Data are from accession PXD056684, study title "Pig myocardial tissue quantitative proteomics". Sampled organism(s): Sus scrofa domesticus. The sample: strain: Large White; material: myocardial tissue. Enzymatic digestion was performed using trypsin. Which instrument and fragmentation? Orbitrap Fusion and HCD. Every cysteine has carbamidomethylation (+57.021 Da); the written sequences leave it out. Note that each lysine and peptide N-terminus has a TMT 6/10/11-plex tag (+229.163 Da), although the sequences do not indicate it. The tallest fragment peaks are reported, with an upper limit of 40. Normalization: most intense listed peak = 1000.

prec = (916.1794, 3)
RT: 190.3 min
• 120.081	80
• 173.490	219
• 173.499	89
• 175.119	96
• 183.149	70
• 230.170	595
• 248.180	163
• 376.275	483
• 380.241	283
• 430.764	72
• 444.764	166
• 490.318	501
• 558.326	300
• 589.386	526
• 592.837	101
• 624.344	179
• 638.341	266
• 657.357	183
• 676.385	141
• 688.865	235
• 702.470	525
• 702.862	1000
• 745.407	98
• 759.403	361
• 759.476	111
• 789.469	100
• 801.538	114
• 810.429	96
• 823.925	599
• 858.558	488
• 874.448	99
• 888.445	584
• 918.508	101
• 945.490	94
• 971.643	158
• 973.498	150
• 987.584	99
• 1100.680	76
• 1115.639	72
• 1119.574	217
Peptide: KGDEVQCEIEELGVIVNK
Confidence in the match: very strong
Competing matches: none
Precursor mass error: -1.0 ppm; Cleavages seen: 15 of 17; Measured neutral mass: 2745.516 Da; Stretches of unproven order: K1-D3
Peaks accounted for: 376.275 [y1] | 490.318 [y2] | 589.386 [y3] | 702.470 [y4] | 801.538 [y5] | 858.558 [y6] | 971.643 [y7] | 1100.680 [y8] | 759.476 [b3] | 380.241 [b3^2] | 444.764 [b4^2] | 987.584 [b5] | 1115.639 [b6] | 558.326 [b6^2] | 638.341 [b7^2] | 702.862 [b8^2] | 759.403 [b9^2] | 823.925 [b10^2] | 888.445 [b11^2] | 973.498 [b13^2] | 230.170 [intact tag]